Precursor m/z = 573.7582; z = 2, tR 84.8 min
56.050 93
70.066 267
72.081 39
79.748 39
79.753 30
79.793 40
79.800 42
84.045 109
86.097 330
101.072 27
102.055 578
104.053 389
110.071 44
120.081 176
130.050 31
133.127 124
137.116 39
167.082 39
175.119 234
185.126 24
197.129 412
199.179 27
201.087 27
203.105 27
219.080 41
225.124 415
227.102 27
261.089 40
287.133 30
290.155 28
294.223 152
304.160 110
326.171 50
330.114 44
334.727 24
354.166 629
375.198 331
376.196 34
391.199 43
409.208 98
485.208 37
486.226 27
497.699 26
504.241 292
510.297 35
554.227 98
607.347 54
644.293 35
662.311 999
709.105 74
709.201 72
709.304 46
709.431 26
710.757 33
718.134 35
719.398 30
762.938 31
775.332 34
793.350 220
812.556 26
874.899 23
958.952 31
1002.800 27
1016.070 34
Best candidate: [Gln->pyro-Glu]-QLEMSAEAER (0.99)
Modifications: cyclisation to pyroglutamate on the N-terminus | Formula: C46H75N13O19S | Calculated monoisotopic mass: 1145.5023 Da | Cleavages seen: 7 of 9 | Taxon: Homo sapiens | Neutral mass: 1145.502 Da
Assignments: 175.119 y1, 304.160 y2, 375.198 y3, 504.241 y4, 662.311 y6, 793.350 y7, 225.124 b2, 354.166 b3, 485.208 b4, 287.133 y2-NH3, 486.226 y4-H2O, 644.293 y6-H2O, 775.332 y7-H2O, 554.227 b5-H2O, 84.045 a1, 197.129 a2, 326.171 a3, 201.087 internal AE, 219.080 internal MS, 261.089 internal EM, 86.097 L/I immonium, 101.072 Q immonium, 102.055 E immonium, 104.053 M immonium

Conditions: Sample species: Homo sapiens. Cleaved with trypsin. Ions fragmented via HCD.